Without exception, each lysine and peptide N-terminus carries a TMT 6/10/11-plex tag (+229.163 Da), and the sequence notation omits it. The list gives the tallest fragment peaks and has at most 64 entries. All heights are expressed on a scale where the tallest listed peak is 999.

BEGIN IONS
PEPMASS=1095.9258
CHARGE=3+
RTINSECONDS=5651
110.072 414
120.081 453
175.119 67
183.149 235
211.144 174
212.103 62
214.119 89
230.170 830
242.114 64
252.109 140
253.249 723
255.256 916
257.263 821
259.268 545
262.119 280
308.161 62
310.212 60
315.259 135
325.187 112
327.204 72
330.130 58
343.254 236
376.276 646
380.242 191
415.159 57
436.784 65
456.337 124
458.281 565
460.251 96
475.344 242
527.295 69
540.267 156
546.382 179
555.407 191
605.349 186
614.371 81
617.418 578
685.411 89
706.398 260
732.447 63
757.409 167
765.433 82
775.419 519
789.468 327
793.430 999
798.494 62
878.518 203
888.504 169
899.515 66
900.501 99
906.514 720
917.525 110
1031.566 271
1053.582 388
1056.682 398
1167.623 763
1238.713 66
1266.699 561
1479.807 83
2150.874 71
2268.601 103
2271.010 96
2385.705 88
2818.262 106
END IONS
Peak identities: 110.07 [immonium H]; 120.08 [immonium F]; 183.15 [internal-PI-CO]; 211.14 [internal-PI]; 212.10 [internal-NP]; 214.12 [internal-NV]; 230.17 [cleaved tag]; 252.11 [internal-HN]; 262.12 [internal-FN]; 310.21 [internal-PIV]; 315.26 [a1]; 325.19 [internal-NPI]; 330.13 [internal-VDD]; 343.25 [b1]; 376.28 [y1]; 415.16 [internal-NQGD]; 458.28 [b2]; 475.34 [y2]; 540.27 [internal-PIVDD]; 546.38 [y3]; 605.35 [b3]; 617.42 [y4]; 706.40 [b4]; 732.45 [y5]; 765.43 [a5]; 775.42 [b5-H2O]; 789.47 [y6]; 793.43 [b5]; 878.52 [a6]; 888.50 [b6-H2O]; 899.52 [y7-H2O]; 900.50 [y7-NH3]; 906.51 [b6]; 917.53 [y7]; 1031.57 [y8]; 1053.58 [b7]; 1167.62 [b8]; 1266.70 [b9]; 1479.81 [b11]
Proposed peptide: IDFTSIFNVVNPIVDDVHNQGDAAVK - firm, 99%
Mods: only the fixed ones
Elemental formula: C142[13C]8H235N35[15N]2O45
Precursor error: +3.3 ppm
Matched intensity: 68%
Bonds covered: 18 of 25
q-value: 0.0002
Organism: Pisum sativum
Neutral mass: 3284.756 Da
Order taken from the database: V10-N11, P12-H18

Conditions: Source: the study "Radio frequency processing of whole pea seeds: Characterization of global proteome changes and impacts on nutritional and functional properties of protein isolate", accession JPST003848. Source species: Lathyrus oleraceus subsp. oleraceus. The protein sample was treated with trypsin for digestion. MS instrument: Q Exactive.